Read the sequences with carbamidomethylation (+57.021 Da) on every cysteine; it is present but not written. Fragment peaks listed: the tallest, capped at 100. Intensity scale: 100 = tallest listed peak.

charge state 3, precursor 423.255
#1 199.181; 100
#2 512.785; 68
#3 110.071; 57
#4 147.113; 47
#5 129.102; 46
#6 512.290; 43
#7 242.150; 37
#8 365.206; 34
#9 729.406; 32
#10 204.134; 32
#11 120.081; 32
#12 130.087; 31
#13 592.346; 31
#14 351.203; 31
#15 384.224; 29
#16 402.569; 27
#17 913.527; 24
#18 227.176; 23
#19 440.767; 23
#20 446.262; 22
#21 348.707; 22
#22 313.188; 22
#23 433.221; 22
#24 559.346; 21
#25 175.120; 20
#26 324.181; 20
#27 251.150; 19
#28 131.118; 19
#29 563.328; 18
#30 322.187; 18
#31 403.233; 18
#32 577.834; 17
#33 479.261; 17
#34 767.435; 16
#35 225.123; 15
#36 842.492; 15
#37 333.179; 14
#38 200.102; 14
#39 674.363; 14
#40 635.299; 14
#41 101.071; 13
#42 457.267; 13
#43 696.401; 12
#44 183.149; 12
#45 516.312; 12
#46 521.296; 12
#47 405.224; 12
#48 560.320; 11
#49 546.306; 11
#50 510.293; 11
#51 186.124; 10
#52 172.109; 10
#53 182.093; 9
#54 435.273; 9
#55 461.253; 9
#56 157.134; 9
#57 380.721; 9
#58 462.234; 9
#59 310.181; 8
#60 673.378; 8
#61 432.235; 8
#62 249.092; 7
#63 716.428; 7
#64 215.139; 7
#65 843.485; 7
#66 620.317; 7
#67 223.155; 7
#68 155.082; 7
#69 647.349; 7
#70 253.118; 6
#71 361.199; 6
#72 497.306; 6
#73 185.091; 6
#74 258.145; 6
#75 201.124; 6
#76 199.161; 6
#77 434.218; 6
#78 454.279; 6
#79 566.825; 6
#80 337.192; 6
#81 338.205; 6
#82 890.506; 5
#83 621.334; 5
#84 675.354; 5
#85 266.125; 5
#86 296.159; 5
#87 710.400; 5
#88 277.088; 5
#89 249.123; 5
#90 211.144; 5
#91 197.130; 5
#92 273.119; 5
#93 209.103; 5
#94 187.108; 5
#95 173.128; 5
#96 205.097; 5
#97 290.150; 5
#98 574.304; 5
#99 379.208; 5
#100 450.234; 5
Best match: ILQALHLQFGK
Posterior probability: 99%
Chemical formula: C60H98N16O14
Calculated monoisotopic mass: 1266.7448 Da
Bonds covered: 10 of 10
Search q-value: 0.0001
Residues the ladder does not order: none
Ions assigned:
Q immonium: 101.071
H immonium: 110.071
F immonium: 120.081
y1-18: 129.102
y1-17: 130.087
y1: 147.113
internal-QA-28: 172.109
y2-18: 186.124
y2-17: 187.108
a2: 199.181
internal-QA: 200.102
y2: 204.134
internal-FG: 205.097
internal-LH-28: 223.155
b2: 227.176
internal-LQ: 242.150
internal-LH: 251.150
internal-LQA: 313.188
internal-ALH: 322.187
b3-17: 338.205
y3: 351.203
y6^2: 365.206
internal-HLQ: 379.208
internal-ALHL: 435.273
y8^2: 457.267
y4-18: 461.253
y4-17: 462.234
y4: 479.261
y9-17^2: 512.785
y9^2: 521.296
y10^2: 577.834
y5: 592.346
y6: 729.406
y7: 842.492
y8: 913.527
Probably co-isolated: M[Oxidation]ELLAHLLGEK, charge 3, m/z 423.90; its peaks: b2 277.088, y3 333.179, y4 446.262, y5 559.346, y6 696.401

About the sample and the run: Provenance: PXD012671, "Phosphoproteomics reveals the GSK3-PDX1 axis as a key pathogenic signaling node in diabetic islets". Species in the dataset: Homo sapiens and Mus musculus. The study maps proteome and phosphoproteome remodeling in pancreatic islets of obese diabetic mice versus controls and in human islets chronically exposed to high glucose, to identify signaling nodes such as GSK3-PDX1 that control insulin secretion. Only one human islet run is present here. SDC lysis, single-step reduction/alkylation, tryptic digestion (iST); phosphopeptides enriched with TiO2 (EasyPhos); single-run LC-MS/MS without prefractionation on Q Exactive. Conditions of this sample: material: pancreatic islets. The peptides come from proteins digested with trypsin. For these measurements the instrument was Q Exactive and fragmentation was done by HCD.